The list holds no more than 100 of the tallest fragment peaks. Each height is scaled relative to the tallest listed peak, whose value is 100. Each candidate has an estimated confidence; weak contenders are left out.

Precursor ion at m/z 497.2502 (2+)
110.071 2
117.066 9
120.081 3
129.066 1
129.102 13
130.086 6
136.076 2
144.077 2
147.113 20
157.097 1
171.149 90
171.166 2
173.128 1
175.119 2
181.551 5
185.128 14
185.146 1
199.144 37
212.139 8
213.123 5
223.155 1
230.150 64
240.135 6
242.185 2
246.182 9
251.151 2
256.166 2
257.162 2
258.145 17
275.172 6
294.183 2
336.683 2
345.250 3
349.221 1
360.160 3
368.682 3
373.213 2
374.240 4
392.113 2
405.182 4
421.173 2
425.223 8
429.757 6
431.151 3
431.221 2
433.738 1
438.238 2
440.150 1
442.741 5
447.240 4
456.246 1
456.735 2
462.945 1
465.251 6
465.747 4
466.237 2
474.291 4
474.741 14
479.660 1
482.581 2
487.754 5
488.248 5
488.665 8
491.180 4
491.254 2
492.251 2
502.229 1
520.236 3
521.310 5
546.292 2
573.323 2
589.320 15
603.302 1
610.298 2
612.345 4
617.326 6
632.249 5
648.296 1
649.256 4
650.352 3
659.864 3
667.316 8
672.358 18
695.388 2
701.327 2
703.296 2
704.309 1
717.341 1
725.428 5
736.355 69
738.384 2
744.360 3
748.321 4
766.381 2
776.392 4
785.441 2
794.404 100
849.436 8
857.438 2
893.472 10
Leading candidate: (+57.02)-SLM(+15.99)DEVVK - 0.80
Neutral mass: 992.486 Da
Peak labels: 117.066 is a1, 129.102 is y1-18, 130.086 is y1-17, 147.113 is y1, 230.150 is a2, 240.135 is b2-18, 246.182 is y2, 258.145 is b2, 336.683 is y6-64^2+, 345.250 is y3, 368.682 is y6^2+, 392.113 is internal M(+15.99)DE, 405.182 is b3, 425.223 is y7^2+, 465.251 is parent-64^2+, 474.291 is y4, 488.248 is parent-18^2+, 491.180 is internal M(+15.99)DEV, 589.320 is y5, 649.256 is b5, 672.358 is y6-64, 736.355 is y6, 748.321 is b6, 785.441 is y7-64, 849.436 is y7

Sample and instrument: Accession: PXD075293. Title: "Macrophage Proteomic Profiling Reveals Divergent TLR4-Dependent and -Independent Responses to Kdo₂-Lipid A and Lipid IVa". The sample is from Mus musculus. Immortalized mouse bone-marrow-derived macrophages were stimulated with hexa-acylated Kdo2-lipid A or tetra-acylated lipid IVa extracellularly, by transfection, or by Pam3CSK4 priming followed by transfection (non-canonical inflammasome stimulation), and profiled by label-free proteomics. These runs are a pilot comparing acyloxyacyl hydrolase (AOAH) knockout and wild-type macrophages under double stimulation with Kdo2-lipid A. Experimental condition: strain: immortalized bone-marrow-derived macrophages (iBMDM); material: cells; genotype: wild type; treatment: Pam3CSK4 priming then transfected Kdo2-lipid A (double stimulation); time: 6 h priming then 24 h transfection. The sample was digested using trypsin. Measured on LTQ Orbitrap Elite (HCD).